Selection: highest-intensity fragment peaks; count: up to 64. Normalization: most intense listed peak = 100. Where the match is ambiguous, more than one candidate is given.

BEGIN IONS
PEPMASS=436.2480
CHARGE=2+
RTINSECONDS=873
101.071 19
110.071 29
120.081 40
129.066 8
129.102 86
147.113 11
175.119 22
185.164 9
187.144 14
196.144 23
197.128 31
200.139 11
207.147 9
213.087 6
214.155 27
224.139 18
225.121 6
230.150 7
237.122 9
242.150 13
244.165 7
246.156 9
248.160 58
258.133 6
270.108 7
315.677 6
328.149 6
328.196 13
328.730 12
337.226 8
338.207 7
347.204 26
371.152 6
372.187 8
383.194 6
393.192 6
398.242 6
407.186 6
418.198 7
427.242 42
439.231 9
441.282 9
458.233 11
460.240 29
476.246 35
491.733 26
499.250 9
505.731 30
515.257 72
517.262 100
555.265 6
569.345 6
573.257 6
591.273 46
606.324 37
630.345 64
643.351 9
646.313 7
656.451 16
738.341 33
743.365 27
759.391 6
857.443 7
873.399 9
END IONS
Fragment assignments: {"147.113": "y1+ +K", "248.160": "y2+ +T", "460.240": "y4+ +PD", "517.262": "y5+ +G", "630.345": "y6+ +L", "315.677": "y6++", "242.150": "b2+ +QL", "129.102": "y1-H2O+", "230.150": "y2-H2O+", "499.250": "y5-H2O+", "224.139": "b2-H2O+", "225.121": "b2-NH3+", "337.226": "b3-H2O+", "338.207": "b3-NH3+", "606.324": "b6-H2O+", "101.071": "a1+", "214.155": "a2+", "427.242": "parent-H2O++", "270.108": "GPD internal", "383.194": "LGPD internal"}
Suggested sequence: QLLGPDTK - 0.99
Modified residues: none
Formula: C38H66N10O13
Calculated monoisotopic mass: 870.4811 Da
Bonds covered: 5 of 7
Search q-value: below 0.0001
From protein: ATP-dependent zinc metalloprotease FtsH (ftsH, B2UMY1)
Location: 226-233
Probably mixed in: AKQIQFDETAR, 3+, precursor 436.23. Ions: y1+ 175.119, b2+ 200.139, y2+ 246.156, b3+ 328.196, y3+ 347.204, b4+ 441.282, y4+ 476.246, y5+ 591.273, y6+ 738.341

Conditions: The origin of the sample is Akkermansia muciniphila ATCC BAA-835. Conditions of this sample: strain: MucT (ATCC BAA-835); material: cells; medium: basal medium; treatment: vehicle control; time: 21 h. enzyme=trypsin. Mass spectrometer: Orbitrap Exploris 480. Fragmentation method: HCD.